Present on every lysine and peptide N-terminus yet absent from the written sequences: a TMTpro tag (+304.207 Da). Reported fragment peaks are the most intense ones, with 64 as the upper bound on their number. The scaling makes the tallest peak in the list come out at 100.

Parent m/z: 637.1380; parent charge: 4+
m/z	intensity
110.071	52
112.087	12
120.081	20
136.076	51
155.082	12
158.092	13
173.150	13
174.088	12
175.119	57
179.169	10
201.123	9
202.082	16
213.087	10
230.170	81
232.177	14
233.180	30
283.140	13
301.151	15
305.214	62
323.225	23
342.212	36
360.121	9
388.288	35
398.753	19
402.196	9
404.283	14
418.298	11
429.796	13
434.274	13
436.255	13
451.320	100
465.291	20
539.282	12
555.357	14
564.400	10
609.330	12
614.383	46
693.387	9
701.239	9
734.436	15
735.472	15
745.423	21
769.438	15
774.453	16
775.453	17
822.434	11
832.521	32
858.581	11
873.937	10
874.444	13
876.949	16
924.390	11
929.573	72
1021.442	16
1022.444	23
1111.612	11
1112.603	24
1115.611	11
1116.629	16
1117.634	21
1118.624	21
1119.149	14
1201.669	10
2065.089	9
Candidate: MNKDSKPPGNLK
Estimated confidence: near certain, 99%
Alternative assignments: nothing close
Elemental formula: C88[13C]28H197N21[15N]8O30S | Precursor error: +1.0 ppm | Matched intensity: 23% | Backbone bonds with an ion: 6 of 11 | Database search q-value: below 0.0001 | Taxon: Homo sapiens | Measured neutral mass: 2544.523 Da | Residues whose order the peaks leave open: N2-K6, G9-N10
Ions assigned: y1 451.32, y6 929.57, cleaved tag 305.21, y5 832.52, y6^2 465.29, y4 735.47, b1 436.26, y2 564.40

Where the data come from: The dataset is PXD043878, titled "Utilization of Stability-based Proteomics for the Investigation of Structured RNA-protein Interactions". The sample was sourced from Homo sapiens. LNCaP nuclear lysates treated with RNA ligands; SPROX, TPP or triple helix pulldown; iFASP digestion, TMT 16-plex labelling, offline C18 cleanup; LC-MS/MS on Orbitrap Exploris 480. The sample: strain: LNCaP; material: nuclear lysate. The proteins underwent trypsin digestion. Spectra from Orbitrap Exploris 480, fragmentation method HCD.